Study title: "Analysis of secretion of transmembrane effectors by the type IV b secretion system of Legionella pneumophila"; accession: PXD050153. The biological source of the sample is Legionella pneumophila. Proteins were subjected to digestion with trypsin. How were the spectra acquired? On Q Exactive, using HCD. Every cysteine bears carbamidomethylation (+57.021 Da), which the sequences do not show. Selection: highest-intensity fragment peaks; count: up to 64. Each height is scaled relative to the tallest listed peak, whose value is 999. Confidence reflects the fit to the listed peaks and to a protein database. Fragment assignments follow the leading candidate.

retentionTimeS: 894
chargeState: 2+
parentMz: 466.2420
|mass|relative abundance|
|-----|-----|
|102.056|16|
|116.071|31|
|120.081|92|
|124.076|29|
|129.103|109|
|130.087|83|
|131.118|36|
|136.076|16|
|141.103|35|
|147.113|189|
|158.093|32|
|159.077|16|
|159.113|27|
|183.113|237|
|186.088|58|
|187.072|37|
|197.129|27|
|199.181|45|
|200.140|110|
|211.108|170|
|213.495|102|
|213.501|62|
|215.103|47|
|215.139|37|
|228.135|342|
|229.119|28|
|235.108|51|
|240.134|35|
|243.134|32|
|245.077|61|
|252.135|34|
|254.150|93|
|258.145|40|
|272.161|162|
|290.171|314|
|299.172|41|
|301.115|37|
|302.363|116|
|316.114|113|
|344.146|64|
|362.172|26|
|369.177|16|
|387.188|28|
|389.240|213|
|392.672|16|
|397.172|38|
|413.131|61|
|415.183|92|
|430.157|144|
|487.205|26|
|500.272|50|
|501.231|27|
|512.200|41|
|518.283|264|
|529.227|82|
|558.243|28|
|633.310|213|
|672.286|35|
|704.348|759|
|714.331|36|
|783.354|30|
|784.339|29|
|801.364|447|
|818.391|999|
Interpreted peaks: y1 +K = 147.113, y2 +E[Methyl] = 290.171, y3 +V = 389.240, y4 +E = 518.283, y5 +D = 633.310, y6 +A = 704.348, y7 +N = 818.391, b2 +IN = 228.135, b3 +A = 299.172, y1-H2O = 129.103, y1-NH3 = 130.087, y2-H2O = 272.161, y4-H2O = 500.272, y7-NH3 = 801.364, b2-NH3 = 211.108, b4-NH3 = 397.172, a2 = 200.140, int. NA-CO = 158.093, int. AD-CO = 159.077, int. NA = 186.088, int. AD = 187.072, int. VE[Methyl]-CO = 215.139, int. EV = 229.119, int. VE[Methyl] = 243.134, int. DE = 245.077, int. NAD = 301.115, int. ADE = 316.114, int. DEV = 344.146, int. ADEV = 415.183, int. NADE = 430.157, int. DEVE[Methyl] = 487.205, immonium E = 102.056
Potential peptides:
1) INADEVE[Methyl]K, probability 0.90
Theoretical neutral mass: 930.4658 Da | Error: +3.9 ppm | Organism: Legionella pneumophila | Precursor neutral mass: 930.469 Da | Residues the ladder does not order: none